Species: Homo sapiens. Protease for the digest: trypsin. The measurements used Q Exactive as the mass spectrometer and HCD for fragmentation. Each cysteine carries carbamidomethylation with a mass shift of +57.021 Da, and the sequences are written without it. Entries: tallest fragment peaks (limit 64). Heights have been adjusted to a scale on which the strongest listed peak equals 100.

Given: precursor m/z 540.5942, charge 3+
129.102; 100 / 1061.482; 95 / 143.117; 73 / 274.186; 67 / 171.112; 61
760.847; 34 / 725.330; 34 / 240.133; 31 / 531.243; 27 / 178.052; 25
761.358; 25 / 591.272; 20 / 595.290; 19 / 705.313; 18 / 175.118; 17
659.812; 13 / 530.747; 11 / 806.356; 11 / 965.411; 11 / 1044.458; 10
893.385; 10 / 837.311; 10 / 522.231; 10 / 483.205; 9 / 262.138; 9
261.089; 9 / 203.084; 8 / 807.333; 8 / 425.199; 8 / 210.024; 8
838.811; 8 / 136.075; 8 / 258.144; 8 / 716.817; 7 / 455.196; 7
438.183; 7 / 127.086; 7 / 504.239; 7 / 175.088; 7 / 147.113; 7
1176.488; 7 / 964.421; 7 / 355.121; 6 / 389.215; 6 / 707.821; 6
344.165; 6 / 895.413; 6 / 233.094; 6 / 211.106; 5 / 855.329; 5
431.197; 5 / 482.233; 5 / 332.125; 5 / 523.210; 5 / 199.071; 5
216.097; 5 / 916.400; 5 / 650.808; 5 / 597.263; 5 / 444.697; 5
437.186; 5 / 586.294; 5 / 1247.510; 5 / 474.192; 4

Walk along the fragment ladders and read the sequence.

Precursor: m/z 540.5942; charge: 3+; neutral mass: 1618.761 Da.

Starting from water plus a proton (19.018), the y series reads from the C-terminus:
y1 175.118: +156.100 = R
y2 274.186: +99.068 = V
y3 389.215: +115.029 = D
y4 504.239: +115.024 = D
y5 591.272: +87.033 = S
y6 705.313: +114.041 = N
y7 806.356: +101.043 = T
y8 893.385: +87.029 = S
y9 964.421: +71.036 = A
y10 1061.482: +97.061 = P
Beyond the last y ion, up to the whole peptide (MH+): 558.29 = an unread stretch

b series, N-terminal residue first, counted from a proton (1.007):
b2 171.112: +170.105 = a gap consistent with A + V, or G + L/I
b4 431.197: +260.085 = a gap consistent with E + M

b 431.197 plus y 1061.482 differs from the neutral mass plus two protons by 128.10 = K

From these steps alone: (170.105 Da)(260.085 Da)KPASTNSDDVR.

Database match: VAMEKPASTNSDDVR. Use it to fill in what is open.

- VA: calculated 170.106, observed 170.105
- ME: calculated 260.083, observed 260.085
The peptide's calculated mass is 1618.762 Da.

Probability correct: 99%
Matched peaks: a2 (143.117) | b2 (171.112) | internal-AM-CO (175.088) | y1 (175.118) | internal-AM (203.084) | internal-TN (216.097) | internal-ME-CO (233.094) | internal-EK-H2O (240.133) | internal-EK (258.144) | internal-ME (261.089) | y2 (274.186) | internal-AME (332.125) | y3 (389.215) | b4 (431.197) | y4 (504.239) | y10-H2O²⁺ (522.231) | y10²⁺ (531.243) | y11-H2O²⁺ (586.294) | y5 (591.272) | y11²⁺ (595.290) | y12-H2O²⁺ (650.808) | y12²⁺ (659.812) | y6 (705.313) | y13-NH3²⁺ (716.817) | y13²⁺ (725.330) | y14²⁺ (760.847) | y7 (806.356) | y8 (893.385) | y9 (964.421) | y10-NH3 (1044.458) | y10 (1061.482)